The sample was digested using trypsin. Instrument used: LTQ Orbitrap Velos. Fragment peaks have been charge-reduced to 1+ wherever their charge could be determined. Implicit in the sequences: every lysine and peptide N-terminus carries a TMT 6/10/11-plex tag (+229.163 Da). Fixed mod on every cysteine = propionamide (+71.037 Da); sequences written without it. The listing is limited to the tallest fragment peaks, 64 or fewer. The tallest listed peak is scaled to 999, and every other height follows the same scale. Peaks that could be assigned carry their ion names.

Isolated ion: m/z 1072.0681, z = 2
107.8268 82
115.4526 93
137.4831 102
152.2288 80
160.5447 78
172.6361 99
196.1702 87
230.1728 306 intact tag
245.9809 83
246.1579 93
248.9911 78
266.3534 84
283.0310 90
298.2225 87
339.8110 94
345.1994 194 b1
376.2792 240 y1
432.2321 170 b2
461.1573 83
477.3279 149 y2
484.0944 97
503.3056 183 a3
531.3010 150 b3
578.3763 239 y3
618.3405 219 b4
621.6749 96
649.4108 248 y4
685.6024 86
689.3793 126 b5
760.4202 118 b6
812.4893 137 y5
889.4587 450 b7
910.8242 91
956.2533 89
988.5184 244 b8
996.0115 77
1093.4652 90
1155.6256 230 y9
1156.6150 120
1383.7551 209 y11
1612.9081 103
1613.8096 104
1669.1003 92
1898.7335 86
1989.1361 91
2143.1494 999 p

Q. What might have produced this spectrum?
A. DSVSAAEVGTGQYATTK
Assignment confidence: very high, 99%

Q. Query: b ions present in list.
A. b1, b2, b3, b4, b5, b6, b7 and b8.

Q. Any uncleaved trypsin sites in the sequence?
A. The peptide contains none.